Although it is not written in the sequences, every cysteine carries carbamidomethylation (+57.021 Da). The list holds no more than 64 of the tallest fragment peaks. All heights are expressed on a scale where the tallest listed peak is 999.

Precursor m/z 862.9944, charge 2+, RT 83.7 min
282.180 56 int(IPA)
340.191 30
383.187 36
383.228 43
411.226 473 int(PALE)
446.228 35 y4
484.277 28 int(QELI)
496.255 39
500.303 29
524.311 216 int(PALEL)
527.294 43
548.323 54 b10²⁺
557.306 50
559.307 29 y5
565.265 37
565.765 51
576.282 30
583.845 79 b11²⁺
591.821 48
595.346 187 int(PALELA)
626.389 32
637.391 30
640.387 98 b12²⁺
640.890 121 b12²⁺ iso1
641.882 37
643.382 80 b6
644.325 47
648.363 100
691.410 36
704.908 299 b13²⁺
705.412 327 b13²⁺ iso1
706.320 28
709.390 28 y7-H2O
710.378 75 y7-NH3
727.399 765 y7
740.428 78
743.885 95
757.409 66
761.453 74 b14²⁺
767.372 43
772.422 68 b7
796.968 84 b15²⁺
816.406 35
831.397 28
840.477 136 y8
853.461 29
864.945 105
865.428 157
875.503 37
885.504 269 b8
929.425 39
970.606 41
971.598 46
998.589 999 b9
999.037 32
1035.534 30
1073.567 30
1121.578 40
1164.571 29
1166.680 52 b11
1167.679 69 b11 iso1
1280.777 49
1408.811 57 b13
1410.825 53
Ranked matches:
1. KLSSVQELIPALELAN - 50%
2. KISSVQELIPALELAN - 50%
Measured neutral mass: 1723.974 Da

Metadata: Organism: Adineta vaga. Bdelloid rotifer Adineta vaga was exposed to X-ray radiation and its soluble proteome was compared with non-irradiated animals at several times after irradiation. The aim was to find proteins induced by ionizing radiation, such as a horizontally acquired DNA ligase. The sample: material: whole animal soluble protein extract. Cleavage enzyme: trypsin. What were the spectra measured on? timsTOF Pro.